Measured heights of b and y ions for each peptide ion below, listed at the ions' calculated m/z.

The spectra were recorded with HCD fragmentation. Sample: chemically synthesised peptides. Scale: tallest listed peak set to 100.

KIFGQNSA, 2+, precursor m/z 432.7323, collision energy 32
177.087   100 <y2>;
242.186   34 <b2>;
291.130   18 <y3>;
388.208   8 <b7²⁺>;
389.255   55 <b3>;
446.276   21 <b4>;
574.335   58 <b5>;
688.378   71 <b6>;
775.410   13 <b7>

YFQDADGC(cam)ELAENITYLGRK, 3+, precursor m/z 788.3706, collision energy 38
147.113   7 <y1>;
303.214   3 <y2>;
311.139   25 <b2>;
360.235   40 <y3>;
439.198   7 <b3>;
473.319   34 <y4>;
482.782   3 <y8²⁺>;
554.225   3 <b4>;
582.822   2 <y10²⁺>;
625.262   2 <b5>;
636.383   49 <y5>;
639.364   2 <y11²⁺>;
703.886   2 <y12²⁺>;
737.430   100 <y6>;
740.289   2 <b6>;
812.412   7 <y14²⁺>;
850.515   32 <y7>;
905.444   3 <y16²⁺>;
964.557   50 <y8>;
1086.383   2 <b9>;
1093.600   54 <y9>;
1164.637   77 <y10>;
1277.721   27 <y11>;
1406.764   13 <y12>;
1623.816   3 <y14>

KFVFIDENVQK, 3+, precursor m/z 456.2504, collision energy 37
147.113   24 <y1>;
275.171   31 <y2>;
276.171   14 <b2>;
374.240   18 <y3>;
375.239   43 <b3>;
488.283   22 <y4>;
522.307   100 <b4>;
617.325   18 <y5>;
635.392   10 <b5>;
732.352   35 <y6>;
750.419   6 <b6>;
845.436   2 <y7>;
879.461   1 <b7>

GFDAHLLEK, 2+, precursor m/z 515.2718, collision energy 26
147.113   33 <y1>;
205.097   40 <b2>;
276.155   18 <y2>;
320.124   42 <b3>;
320.195   5 <y5²⁺>;
355.713   19 <y6²⁺>;
389.239   19 <y3>;
391.161   5 <b4>;
413.227   59 <y7²⁺>;
486.761   30 <y8²⁺>;
502.324   25 <y4>;
528.220   16 <b5>;
639.382   41 <y5>;
641.304   23 <b6>;
710.420   37 <y6>;
754.388   21 <b7>;
825.446   100 <y7>;
883.431   31 <b8>

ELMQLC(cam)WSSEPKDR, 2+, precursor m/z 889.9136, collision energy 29
175.119   16 <y1>;
243.134   34 <b2>;
290.146   9 <y2>;
374.174   11 <b3>;
418.241   2 <y3>;
502.233   19 <b4>;
515.294   71 <y4>;
582.759   7 <y9²⁺>;
615.317   12 <b5>;
639.301   8 <y10²⁺>;
644.336   11 <y5>;
703.330   10 <y11²⁺>;
731.368   24 <y6>;
768.850   34 <y12²⁺>;
775.348   5 <b6>;
818.400   55 <y7>;
825.392   7 <y13²⁺>;
961.427   4 <b7>;
1004.480   64 <y8>;
1164.510   100 <y9>;
1277.594   52 <y10>;
1405.653   17 <y11>;
1536.693   7 <y12>;
1604.708   2 <b13>

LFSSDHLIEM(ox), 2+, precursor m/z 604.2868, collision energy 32
166.053   97 <y1>;
261.160   44 <b2>;
295.096   31 <y2>;
348.192   5 <b3>;
408.180   5 <y3>;
521.264   8 <y4>;
547.745   3 <y9²⁺>;
658.323   14 <y5>;
687.310   63 <b6>;
800.394   79 <b7>;
860.382   13 <y7>;
913.478   26 <b8>;
947.414   100 <y8>;
1042.520   17 <b9>;
1094.482   27 <y9>

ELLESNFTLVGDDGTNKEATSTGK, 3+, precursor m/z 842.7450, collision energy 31
147.113   7 <y1>;
204.134   14 <y2>;
243.134   100 <b2>;
305.182   12 <y3>;
356.218   10 <b3>;
392.214   15 <y4>;
468.243   4 <y9²⁺>;
485.261   4 <b4>;
493.262   11 <y5>;
547.278   9 <y11²⁺>;
564.299   16 <y6>;
604.791   7 <y12²⁺>;
686.336   1 <b6>;
690.815   34 <y14²⁺>;
693.341   14 <y7>;
740.350   31 <y15²⁺>;
796.892   20 <y16²⁺>;
821.436   7 <y8>;
833.404   2 <b7>;
847.416   25 <y17²⁺>;
917.447   1 <b17²⁺>;
920.950   11 <y18²⁺>;
935.479   7 <y9>;
977.971   6 <y19²⁺>;
1021.487   14 <y20²⁺>;
1036.527   3 <y10>;
1086.009   10 <y21²⁺>;
1093.548   17 <y11>;
1142.551   6 <y22²⁺>;
1190.561   2 <b23²⁺>;
1208.575   10 <y12>;
1323.602   7 <y13>;
1380.624   43 <y14>;
1479.692   17 <y15>;
1592.776   7 <y16>;
1693.824   4 <y17>

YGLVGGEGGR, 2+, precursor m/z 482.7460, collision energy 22
221.092   16 <b2>;
289.162   7 <y3>;
316.162   2 <y7²⁺>;
334.176   46 <b3>;
372.704   11 <y8²⁺>;
401.214   1 <y9²⁺>;
418.204   2 <y4>;
433.245   20 <b4>;
475.226   15 <y5>;
490.266   4 <b5>;
532.247   100 <y6>;
631.316   46 <y7>;
744.400   6 <y8>;
801.421   9 <y9>

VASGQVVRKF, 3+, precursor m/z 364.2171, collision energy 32
166.086   11 <y1>;
171.113   18 <b2>;
294.181   9 <y2>;
324.713   6 <y5²⁺>;
388.742   5 <y6²⁺>;
417.253   19 <y7²⁺>;
450.282   30 <y3>;
460.769   31 <y8²⁺>;
496.288   11 <y9²⁺>;
549.351   80 <y4>;
648.419   100 <y5>;
776.478   19 <y6>;
833.499   39 <y7>;
920.531   8 <y8>

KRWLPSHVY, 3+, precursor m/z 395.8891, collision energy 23
182.081   42 <y1>;
281.150   16 <y2>;
285.203   2 <b2>;
292.687   23 <b4²⁺>;
301.650   30 <y5²⁺>;
341.213   3 <b5²⁺>;
418.208   5 <y3>;
453.259   100 <b7²⁺>;
471.283   4 <b3>;
502.793   58 <b8²⁺>;
505.241   9 <y4>;
529.283   6 <y8²⁺>;
584.367   10 <b4>;
602.293   78 <y5>;
768.452   1 <b6>;
905.510   2 <b7>

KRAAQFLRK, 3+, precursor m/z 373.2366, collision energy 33
147.113   13 <y1>;
214.142   27 <b4²⁺>;
282.187   8 <y4²⁺>;
303.214   21 <y2>;
416.298   92 <y3>;
427.278   36 <b4>;
495.304   27 <y8²⁺>;
555.336   21 <b5>;
563.366   100 <y4>;
691.425   12 <y5>

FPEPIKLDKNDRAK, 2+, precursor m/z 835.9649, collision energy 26
245.128   24 <b2>;
374.171   15 <b3>;
374.251   26 <y3>;
544.315   8 <y9²⁺>;
584.308   9 <b5>;
603.321   8 <y5>;
649.383   100 <y11²⁺>;
712.403   10 <b6>;
713.904   45 <y12²⁺>;
727.394   13 <b12²⁺>;
731.416   41 <y6>;
762.431   38 <y13²⁺>;
846.443   13 <y7>;
940.514   21 <b8>;
959.527   18 <y8>;
1087.622   18 <y9>;
1426.801   8 <y12>

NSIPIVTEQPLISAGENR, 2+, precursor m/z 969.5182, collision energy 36
175.119   9 <y1>;
202.082   37 <b2>;
289.162   21 <y2>;
315.166   33 <b3>;
412.219   4 <b4>;
418.204   2 <y3>;
475.226   8 <y4>;
546.263   8 <y5>;
633.295   30 <y6>;
746.379   11 <y7>;
859.463   5 <y8>;
956.516   100 <y9>;
1084.575   32 <y10>;
1213.617   22 <y11>;
1314.665   54 <y12>;
1413.733   31 <y13>;
1526.817   6 <y14>;
1623.870   58 <y15>